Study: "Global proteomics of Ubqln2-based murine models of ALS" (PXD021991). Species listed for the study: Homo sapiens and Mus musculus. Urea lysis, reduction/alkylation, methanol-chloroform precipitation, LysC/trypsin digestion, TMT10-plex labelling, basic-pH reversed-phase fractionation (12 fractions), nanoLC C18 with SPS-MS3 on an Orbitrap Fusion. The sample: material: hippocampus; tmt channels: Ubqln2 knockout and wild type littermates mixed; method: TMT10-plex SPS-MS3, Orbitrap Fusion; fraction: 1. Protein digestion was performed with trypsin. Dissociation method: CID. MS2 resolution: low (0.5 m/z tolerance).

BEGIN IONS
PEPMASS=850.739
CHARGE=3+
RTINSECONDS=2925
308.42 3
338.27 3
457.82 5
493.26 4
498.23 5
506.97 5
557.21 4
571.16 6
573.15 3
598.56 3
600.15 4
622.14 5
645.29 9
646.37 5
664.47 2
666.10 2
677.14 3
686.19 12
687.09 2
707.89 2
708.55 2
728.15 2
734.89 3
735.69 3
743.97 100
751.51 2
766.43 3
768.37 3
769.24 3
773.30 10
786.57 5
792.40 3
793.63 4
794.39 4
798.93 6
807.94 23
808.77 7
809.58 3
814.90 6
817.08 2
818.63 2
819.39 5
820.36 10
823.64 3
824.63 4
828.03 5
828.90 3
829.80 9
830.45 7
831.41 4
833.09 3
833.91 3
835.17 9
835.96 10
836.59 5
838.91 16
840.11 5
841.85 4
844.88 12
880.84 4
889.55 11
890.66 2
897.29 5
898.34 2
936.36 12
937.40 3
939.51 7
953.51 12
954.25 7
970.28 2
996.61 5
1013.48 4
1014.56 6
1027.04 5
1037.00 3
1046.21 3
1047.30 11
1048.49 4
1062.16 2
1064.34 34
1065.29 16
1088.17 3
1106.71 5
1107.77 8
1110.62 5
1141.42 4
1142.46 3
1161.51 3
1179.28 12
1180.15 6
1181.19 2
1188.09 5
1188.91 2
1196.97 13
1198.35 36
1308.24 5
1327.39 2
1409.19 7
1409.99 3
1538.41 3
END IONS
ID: (+229.16)-TQRPAMVQTEDQYQFC(+57.02)YR
Chance of being right: 0.99
Share of listed intensity explained: 47%; Backbone bonds with an ion: 9 of 17; From protein: Receptor-type tyrosine-protein phosphatase delta (Ptprd, Q64487); Observed mass: 2549.195 Da
Assignments: 498.23 y3; 645.29 y4; 646.37 y4 iso1; 686.19 b10(2+); 743.97 b11(2+); 769.24 y11(2+); 773.30 y5; 807.94 b12(2+); 844.88 prec-H2O(3+); 889.55 b13(2+); 936.36 y6; 937.40 y6 iso1; 953.51 b14(2+); 1013.48 b7; 1027.04 b15(2+); 1047.30 y7-NH3; 1048.49 y7-NH3 iso1; 1064.34 y7; 1065.29 y7 iso1; 1110.62 y17(2+); 1141.42 b8; 1142.46 b8 iso1; 1179.28 y8; 1180.15 y8 iso1